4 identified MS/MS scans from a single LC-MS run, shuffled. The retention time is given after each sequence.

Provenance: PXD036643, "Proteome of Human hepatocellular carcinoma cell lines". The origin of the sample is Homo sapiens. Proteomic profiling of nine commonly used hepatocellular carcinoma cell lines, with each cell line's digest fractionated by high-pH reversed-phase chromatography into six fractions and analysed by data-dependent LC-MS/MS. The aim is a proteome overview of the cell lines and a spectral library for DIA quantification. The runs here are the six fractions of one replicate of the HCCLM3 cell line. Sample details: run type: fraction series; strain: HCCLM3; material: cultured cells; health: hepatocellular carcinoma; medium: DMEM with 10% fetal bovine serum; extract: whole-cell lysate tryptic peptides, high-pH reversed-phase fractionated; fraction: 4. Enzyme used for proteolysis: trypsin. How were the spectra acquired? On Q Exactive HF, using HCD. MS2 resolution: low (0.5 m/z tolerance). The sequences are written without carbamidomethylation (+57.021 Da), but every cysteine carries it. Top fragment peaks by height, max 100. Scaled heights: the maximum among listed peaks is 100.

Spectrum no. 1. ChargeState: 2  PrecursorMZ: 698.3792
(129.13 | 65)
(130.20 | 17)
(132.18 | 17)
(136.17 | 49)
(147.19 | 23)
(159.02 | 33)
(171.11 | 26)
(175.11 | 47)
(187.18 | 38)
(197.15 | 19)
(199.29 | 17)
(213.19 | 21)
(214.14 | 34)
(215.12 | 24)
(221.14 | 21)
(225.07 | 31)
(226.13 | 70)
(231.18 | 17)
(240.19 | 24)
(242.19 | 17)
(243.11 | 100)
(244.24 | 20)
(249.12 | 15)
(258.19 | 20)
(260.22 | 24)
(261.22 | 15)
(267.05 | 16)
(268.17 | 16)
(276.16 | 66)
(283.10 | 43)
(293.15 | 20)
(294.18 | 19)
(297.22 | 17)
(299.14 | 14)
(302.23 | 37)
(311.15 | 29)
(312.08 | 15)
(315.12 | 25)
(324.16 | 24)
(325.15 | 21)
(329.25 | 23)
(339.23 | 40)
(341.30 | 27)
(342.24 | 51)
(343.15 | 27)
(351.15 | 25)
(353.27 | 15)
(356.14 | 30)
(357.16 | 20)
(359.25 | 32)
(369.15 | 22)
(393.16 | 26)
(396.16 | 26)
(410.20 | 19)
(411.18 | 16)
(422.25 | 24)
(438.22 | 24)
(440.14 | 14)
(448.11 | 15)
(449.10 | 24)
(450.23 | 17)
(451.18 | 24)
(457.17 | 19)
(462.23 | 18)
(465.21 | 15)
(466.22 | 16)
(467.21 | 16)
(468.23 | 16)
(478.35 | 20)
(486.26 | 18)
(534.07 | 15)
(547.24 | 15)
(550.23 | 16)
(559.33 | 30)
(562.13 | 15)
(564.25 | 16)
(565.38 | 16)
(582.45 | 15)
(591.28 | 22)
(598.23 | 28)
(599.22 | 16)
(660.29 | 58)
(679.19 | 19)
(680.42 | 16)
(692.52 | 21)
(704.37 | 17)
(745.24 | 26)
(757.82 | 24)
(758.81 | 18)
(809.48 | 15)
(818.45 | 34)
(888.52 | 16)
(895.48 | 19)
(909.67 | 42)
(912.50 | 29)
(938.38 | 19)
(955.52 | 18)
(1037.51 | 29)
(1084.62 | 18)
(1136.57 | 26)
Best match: KMVVESAYEVIK, 99%
Interpreted peaks:
- y1+, 147.19
- y7+, 809.48
- y8+, 938.38
- b7+, 745.24
- y1-H2O+, 129.13
- b4-H2O+, 440.14
- a5+, 559.33
- b2-H2O+ or y2-H2O+, 242.19
- y2+ or b2+, 260.22
- b3-H2O+ or y3-H2O+, 341.30
- b3-NH3+ or y3-NH3+, 342.24
- y3+ or b3+, 359.25
- y9+ or b9+, 1037.51
- y10+ or b10+, 1136.57
- imm(Y), 136.17
Eluted at 44.1 min

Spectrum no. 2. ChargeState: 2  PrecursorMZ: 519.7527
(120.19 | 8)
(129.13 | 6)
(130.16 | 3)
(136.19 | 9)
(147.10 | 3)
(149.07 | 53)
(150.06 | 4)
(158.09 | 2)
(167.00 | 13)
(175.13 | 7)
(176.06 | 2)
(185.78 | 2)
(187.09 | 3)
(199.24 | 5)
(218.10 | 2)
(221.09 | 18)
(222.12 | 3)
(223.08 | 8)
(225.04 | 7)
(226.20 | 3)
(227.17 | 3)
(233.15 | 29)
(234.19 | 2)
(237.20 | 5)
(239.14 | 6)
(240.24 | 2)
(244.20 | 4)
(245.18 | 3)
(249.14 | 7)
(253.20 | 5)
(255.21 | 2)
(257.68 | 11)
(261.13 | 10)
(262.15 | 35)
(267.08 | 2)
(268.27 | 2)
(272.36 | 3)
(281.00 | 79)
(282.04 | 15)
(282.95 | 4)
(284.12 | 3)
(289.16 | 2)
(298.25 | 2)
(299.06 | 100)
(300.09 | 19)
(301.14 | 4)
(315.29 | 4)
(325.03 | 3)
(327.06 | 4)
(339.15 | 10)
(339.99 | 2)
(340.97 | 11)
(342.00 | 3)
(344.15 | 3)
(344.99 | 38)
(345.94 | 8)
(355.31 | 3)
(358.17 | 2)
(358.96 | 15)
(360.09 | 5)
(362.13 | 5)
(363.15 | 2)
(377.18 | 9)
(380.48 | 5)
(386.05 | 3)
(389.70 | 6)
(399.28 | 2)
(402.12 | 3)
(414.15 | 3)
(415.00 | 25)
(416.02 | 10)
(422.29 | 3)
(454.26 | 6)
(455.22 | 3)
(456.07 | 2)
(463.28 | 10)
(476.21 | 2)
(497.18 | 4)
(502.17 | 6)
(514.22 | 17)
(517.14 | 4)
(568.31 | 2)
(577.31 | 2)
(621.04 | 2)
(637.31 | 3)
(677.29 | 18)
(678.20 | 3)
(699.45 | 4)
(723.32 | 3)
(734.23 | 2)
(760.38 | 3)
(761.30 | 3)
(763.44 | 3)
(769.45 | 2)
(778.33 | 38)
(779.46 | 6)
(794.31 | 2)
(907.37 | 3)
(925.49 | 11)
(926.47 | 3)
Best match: LFTYHDSR, 99%
Interpreted peaks:
- y1+, 175.13
- y2+, 262.15
- y3+, 377.18
- y4+, 514.22
- y4++, 257.68
- y5+, 677.29
- y5++, 339.15
- y6+, 778.33
- y7+, 925.49
- y7++, 463.28
- b2+, 261.13
- b3+, 362.13
- y1-NH3+, 158.09
- y6-NH3+, 761.30
- y7-H2O+, 907.37
- b3-H2O+, 344.15
- a2+, 233.15
- imm(Y), 136.19
- y5+ iso1, 678.20
- y6+ iso1, 779.46
- y7+ iso1, 926.47
Eluted at 25.5 min

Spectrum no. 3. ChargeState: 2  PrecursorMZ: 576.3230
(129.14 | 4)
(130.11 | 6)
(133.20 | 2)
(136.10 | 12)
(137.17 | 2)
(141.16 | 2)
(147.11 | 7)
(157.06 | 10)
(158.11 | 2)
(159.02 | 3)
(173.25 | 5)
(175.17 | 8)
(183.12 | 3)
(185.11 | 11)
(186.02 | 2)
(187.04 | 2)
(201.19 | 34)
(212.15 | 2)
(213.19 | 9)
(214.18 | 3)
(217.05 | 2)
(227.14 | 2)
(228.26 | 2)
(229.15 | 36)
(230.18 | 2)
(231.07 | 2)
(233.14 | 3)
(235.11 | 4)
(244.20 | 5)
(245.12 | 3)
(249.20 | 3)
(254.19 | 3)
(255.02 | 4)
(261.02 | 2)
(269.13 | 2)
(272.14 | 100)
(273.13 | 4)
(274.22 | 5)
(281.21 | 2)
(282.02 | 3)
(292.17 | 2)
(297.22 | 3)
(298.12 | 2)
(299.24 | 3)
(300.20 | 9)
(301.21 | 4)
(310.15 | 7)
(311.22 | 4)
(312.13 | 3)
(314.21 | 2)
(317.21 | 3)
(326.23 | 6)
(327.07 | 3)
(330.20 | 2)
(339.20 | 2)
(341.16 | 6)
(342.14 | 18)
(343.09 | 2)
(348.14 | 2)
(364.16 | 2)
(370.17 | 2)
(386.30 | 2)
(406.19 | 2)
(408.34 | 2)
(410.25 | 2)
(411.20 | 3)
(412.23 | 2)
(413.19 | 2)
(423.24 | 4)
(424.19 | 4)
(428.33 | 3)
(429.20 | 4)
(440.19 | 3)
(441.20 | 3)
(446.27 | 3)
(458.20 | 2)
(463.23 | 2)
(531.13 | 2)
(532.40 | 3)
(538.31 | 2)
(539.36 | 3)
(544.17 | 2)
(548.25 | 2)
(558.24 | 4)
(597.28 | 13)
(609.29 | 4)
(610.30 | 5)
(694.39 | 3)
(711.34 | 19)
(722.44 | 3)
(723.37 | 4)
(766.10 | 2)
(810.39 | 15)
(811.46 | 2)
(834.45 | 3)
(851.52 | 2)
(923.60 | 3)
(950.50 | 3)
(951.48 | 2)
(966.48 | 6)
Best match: DLLVNPLDPR, 99%
Interpreted peaks:
- y1+, 175.17
- y2+, 272.14
- y5+, 597.28
- y6+, 711.34
- y7+, 810.39
- b2+, 229.15
- b3+, 342.14
- y1-H2O+, 157.06
- y3-NH3+, 370.17
- b4-H2O+, 423.24
- b5-NH3+, 538.31
- a2+, 201.19
- a3+, 314.21
- y7+ iso1, 811.46
Eluted at 63.6 min

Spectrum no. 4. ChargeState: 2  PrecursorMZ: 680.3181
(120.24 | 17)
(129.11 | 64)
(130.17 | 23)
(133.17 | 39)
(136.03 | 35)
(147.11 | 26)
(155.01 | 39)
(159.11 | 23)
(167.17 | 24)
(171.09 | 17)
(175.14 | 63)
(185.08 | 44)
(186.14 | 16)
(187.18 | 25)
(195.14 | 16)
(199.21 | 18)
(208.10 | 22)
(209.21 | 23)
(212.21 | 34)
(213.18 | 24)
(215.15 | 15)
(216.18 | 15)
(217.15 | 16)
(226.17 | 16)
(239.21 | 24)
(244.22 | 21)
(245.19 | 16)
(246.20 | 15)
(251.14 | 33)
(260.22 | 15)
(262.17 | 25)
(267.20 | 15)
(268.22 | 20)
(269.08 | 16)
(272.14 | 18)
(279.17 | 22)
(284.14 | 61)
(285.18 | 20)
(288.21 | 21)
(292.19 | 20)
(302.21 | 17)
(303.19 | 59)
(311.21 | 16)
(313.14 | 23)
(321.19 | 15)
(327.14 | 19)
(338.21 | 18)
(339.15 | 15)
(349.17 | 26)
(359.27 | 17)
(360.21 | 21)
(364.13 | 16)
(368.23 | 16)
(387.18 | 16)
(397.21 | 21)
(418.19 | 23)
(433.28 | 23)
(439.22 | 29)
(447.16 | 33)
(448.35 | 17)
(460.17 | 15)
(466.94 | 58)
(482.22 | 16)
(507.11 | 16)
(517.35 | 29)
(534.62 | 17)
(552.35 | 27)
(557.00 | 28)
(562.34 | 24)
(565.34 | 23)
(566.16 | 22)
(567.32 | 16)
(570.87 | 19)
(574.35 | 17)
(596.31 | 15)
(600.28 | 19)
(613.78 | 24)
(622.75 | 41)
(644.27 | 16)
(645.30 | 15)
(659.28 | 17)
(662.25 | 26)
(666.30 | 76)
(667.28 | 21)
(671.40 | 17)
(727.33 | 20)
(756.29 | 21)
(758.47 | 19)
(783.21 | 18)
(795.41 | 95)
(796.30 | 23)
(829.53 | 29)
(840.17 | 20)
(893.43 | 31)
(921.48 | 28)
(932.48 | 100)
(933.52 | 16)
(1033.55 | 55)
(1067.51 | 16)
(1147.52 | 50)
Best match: DPNTHENLTYR, 99%
Interpreted peaks:
- y1+, 175.14
- y2+, 338.21
- y3+, 439.22
- y4+, 552.35
- y5+, 666.30
- y6+, 795.41
- y7+, 932.48
- y7++, 466.94
- y8+, 1033.55
- y8++, 517.35
- y9+, 1147.52
- y9++, 574.35
- y10++, 622.75
- b3+, 327.14
- b5+, 565.34
- b8+, 921.48
- y2-NH3+, 321.19
- b2-H2O+, 195.14
- a2+, 185.08
- precursor-H2O++, 671.40
- imm(Y), 136.03
- y5+ iso1, 667.28
- y6+ iso1, 796.30
- y7+ iso1, 933.52
Eluted at 48.8 min